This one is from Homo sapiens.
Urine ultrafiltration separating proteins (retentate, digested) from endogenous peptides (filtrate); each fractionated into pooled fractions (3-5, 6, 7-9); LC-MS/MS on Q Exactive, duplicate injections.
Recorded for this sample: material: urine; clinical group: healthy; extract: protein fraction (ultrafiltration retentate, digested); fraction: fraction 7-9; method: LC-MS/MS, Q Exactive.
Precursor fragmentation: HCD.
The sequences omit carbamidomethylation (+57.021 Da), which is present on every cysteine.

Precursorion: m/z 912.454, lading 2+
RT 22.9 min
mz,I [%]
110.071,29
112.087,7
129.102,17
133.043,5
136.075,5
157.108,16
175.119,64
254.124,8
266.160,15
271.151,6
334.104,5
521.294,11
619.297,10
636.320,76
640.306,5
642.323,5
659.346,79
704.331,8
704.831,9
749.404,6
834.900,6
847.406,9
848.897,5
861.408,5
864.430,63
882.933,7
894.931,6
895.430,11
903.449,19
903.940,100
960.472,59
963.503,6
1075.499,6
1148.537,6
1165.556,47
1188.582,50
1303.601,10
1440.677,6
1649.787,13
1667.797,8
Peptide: RNLHDLDVSDNQLER
Reliability: high
Elemental formula: C74H122N26O28; Calculated mass: 1822.8922 Da; Explained intensity: 90%; Precursor neutral mass: 1822.893 Da; Stretches of unproven order: S9-D10, L13-E14
Fragment assignments: 110.071 [immonium H], 112.087 [immonium R-NH3], 157.108 [y1-H2O], 175.119 [y1], 254.124 [b2-NH3], 271.151 [b2], 521.294 [b4], 619.297 [b5-NH3], 636.320 [b5], 640.306 [b11 2+], 642.323 [y5-NH3], 659.346 [y5], 704.331 [b12 2+], 704.831 [b12 2+ isotope], 749.404 [b6], 847.406 [b7-NH3], 861.408 [y7], 864.430 [b7], 903.449 [parent-H2O 2+], 903.940 [parent-NH3 2+], 960.472 [y8], 963.503 [b8], 1075.499 [y9], 1148.537 [b10-NH3], 1165.556 [b10], 1188.582 [y10], 1303.601 [y11], 1440.677 [y12], 1649.787 [b14], 1667.797 [y14]